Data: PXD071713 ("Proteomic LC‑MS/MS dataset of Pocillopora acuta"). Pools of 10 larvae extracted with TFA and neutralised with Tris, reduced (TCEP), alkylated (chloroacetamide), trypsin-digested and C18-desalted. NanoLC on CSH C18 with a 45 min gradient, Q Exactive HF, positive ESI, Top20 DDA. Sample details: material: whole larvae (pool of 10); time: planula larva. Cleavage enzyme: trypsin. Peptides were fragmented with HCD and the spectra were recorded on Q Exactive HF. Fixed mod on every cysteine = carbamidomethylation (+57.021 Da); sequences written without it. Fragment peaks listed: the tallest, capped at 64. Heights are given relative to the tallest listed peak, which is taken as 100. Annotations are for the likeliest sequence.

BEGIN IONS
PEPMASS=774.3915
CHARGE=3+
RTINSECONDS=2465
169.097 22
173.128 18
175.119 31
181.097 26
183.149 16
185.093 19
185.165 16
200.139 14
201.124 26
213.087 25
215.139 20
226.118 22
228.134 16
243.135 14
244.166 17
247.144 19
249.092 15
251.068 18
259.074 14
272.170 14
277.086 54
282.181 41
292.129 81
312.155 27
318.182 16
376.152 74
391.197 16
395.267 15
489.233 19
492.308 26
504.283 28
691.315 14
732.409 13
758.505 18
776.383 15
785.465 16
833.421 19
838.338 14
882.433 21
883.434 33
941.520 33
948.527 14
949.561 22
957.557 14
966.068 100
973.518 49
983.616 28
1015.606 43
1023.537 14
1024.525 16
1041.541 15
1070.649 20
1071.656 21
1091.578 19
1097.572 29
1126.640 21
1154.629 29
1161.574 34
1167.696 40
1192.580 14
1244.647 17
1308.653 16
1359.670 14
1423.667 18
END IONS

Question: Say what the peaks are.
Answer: {"175.119": "y1 +R", "691.315": "y5", "838.338": "y6 +M(+15.99)", "1161.574": "y9 +PLL", "1308.653": "y10 +F", "1423.667": "y11 +D", "776.383": "y12(2+) +K", "973.518": "y16(2+)", "277.086": "b2 +M(+15.99)E", "376.152": "b3 +V", "1097.572": "y9-CH4SO", "1244.647": "y10-CH4SO", "1359.670": "y11-CH4SO", "941.520": "y16-CH4SO(2+)", "213.087": "b2-CH4SO", "259.074": "b2-H2O", "312.155": "b3-CH4SO", "249.092": "a2", "282.181": "int(PAL)", "395.267": "int(PALI)", "504.283": "int(IKDF)"}

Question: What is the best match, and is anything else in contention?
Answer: M(+15.99)EVPALIKDFPLLM(+15.99)SHYER - 99%
Looks chimeric with: YQVPQRPATLPSPQFLILPR, 3+, precursor 774.44. Ions: y2 272.170, b2 292.129, b3 391.197, b9 1041.541, b10 1154.629, y10 1167.696